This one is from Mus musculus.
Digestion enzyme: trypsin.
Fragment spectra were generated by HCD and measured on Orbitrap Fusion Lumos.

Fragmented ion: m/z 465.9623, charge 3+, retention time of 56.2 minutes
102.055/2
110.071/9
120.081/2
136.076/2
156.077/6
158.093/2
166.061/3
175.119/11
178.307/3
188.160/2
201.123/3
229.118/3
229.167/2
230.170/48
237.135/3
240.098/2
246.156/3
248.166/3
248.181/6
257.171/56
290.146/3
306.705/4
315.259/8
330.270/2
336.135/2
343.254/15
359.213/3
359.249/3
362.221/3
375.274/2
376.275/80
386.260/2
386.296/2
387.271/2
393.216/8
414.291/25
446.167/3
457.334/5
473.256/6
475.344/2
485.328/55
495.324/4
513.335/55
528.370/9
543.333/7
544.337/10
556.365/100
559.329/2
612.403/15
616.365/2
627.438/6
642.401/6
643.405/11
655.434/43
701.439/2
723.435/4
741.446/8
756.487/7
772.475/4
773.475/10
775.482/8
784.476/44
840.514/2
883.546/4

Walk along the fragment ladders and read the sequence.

The precursor m/z of 465.9623 at charge 3+ translates to a neutral mass of 1394.865 Da.

Starting from water plus a proton (19.018), the y series reads from the C-terminus:
y1 376.275: +357.257 = K(+229.16)
y2 513.335: +137.060 = H
y3 612.403: +99.068 = V
y4 741.446: +129.043 = E
y5 840.514: +99.068 = V
Difference between MH+ and the last y ion: 555.36 = unidentified residues

b-ion ladder, read starting at the N-terminus, from a single proton (1.007):
b1 343.254: +342.247 = L/I with the terminal +229.16
b2 414.291: +71.037 = A
b3 485.328: +71.037 = A
b4 556.365: +71.037 = A
b5 655.434: +99.069 = V
b6 784.476: +129.042 = E
b7 883.546: +99.070 = V
Delta mass, final b ion to full peptide (MH+ minus water): 494.32 = possibly H + K(+229.16)

The peptide matched here is (+229.16)-IAAAVEVHK(+229.16); its mass is calculated as 1394.865 Da. The ladders do not distinguish L from I.

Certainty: confident
Explained peaks: 376.28 = y(1)+; 513.34 = y(2)+; 257.17 = y(2)++; 612.40 = y(3)+; 306.71 = y(3)++; 741.45 = y(4)+; 840.51 = y(5)+; 343.25 = b(1)+; 414.29 = b(2)+; 485.33 = b(3)+; 556.37 = b(4)+; 655.43 = b(5)+; 784.48 = b(6)+; 883.55 = b(7)+; 359.25 = y(1)-NH3+; 495.32 = y(2)-H2O+; 723.44 = y(4)-H2O+; 362.22 = y(4)-H2O++; 315.26 = a(1)+; 386.30 = a(2)+; 457.33 = a(3)+; 528.37 = a(4)+; 627.44 = a(5)+; 756.49 = a(6)+; 201.12 = int VE-CO; 229.12 = int VE; 237.14 = int VH; 102.06 = imm(E); 110.07 = imm(H); 230.17 = whole tag